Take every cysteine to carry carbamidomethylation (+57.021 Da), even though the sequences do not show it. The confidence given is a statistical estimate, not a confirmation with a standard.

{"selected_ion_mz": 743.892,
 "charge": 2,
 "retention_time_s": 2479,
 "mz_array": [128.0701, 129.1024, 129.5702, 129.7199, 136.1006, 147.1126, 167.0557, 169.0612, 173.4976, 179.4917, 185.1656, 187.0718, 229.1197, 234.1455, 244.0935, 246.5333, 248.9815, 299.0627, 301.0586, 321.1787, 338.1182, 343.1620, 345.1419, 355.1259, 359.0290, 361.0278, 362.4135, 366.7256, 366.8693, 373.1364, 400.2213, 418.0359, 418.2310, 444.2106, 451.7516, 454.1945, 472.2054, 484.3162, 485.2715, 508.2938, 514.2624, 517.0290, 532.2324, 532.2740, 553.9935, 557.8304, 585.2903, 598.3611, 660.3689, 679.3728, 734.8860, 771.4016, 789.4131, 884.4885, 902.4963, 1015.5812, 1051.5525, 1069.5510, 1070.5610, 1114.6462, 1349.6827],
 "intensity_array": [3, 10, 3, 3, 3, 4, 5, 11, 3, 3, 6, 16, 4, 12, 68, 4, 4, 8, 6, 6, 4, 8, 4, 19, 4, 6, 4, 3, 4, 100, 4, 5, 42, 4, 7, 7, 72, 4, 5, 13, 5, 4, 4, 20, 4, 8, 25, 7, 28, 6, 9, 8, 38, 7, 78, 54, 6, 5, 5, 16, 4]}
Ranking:
* [Acetyl]-SGGEVIIEKNPSSK (confidence 99%)
Formula: C63H107N17O24; Measured neutral mass: 1485.769 Da; Order taken from the database: none
Annotated peaks: 129.1024 = y1-18; 147.1126 = y1; 169.0612 = b2-18; 187.0718 = b2; 229.1197 = int EV; 234.1455 = y2; 244.0935 = b3; 321.1787 = y3; 343.1620 = int GGEV; 345.1419 = a4; 355.1259 = b4-18; 373.1364 = b4; 400.2213 = y4-18; 418.2310 = y4; 444.2106 = a5; 451.7516 = y8^2+; 454.1945 = b5-18; 472.2054 = b5; 484.3162 = int IIEK; 485.2715 = int IEKN; 508.2938 = y9^2+; 514.2624 = y5-18; 532.2740 = y5; 557.8304 = y10^2+; 585.2903 = b6; 660.3689 = y6; 679.3728 = y13^2+; 734.8860 = p-18^2+; 771.4016 = y7-18; 789.4131 = y7; 884.4885 = y8-18; 902.4963 = y8; 1015.5812 = y9; 1051.5525 = b10-18; 1069.5510 = b10; 1070.5610 = b10 iso1; 1114.6462 = y10

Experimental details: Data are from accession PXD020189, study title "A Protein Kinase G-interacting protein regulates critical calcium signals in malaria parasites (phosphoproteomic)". The sample is from Plasmodium berghei ANKA. The study examines how the cGMP-dependent protein kinase PKG controls calcium signals in malaria parasites through its partner protein ICM1. Phosphoproteomic analysis in Plasmodium berghei gametocytes maps a densely phosphorylated ICM1 region whose phosphorylation depends on PKG activity. The sample: strain: ANKA. Proteins were cut into peptides with trypsin. The mass spectrometer used for acquisition was Orbitrap Fusion Lumos.